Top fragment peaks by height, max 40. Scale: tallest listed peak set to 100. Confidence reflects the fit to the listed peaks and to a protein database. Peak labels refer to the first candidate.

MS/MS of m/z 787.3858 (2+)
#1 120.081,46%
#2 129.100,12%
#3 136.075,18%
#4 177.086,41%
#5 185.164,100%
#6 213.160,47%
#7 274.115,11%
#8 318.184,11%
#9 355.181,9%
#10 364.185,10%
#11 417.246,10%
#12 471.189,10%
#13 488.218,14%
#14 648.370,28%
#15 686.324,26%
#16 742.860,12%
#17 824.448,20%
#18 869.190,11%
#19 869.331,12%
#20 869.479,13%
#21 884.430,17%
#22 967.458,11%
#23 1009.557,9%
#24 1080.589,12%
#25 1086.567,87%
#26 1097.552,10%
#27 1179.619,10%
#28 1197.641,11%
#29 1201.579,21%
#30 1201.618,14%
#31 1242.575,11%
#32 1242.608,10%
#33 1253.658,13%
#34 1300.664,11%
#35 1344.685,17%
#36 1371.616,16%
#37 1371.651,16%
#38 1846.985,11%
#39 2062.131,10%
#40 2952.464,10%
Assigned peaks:
274.115,b2
355.181,b3-H2O
488.218,b4
686.324,b12^2+
742.860,b13^2+
1086.567,y10
1201.579,y11
1242.608,b11
1300.664,y12
1371.651,b12
Top hit: WSVDPLDRAMAELA
Confidence in the match: fairly high, 90%
Calculated monoisotopic mass: 1572.7606 Da
Error: -2.3 ppm
Bonds covered: 6 of 13
Source protein: Gelsolin (GSN, P06396)
Taxon: Homo sapiens
Order not shown by the fragments: W1-S2, P5-A11

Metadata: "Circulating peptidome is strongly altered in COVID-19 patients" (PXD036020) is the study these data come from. The sample was obtained from Homo sapiens. Sample details: material: citrate plasma; extract: peptides (anion exchange enrichment, C18 SPE); clinical group: SARS-CoV-2 negative control. No digest: the peptides were measured without adding a protease. What were the spectra measured on? Q Exactive Plus.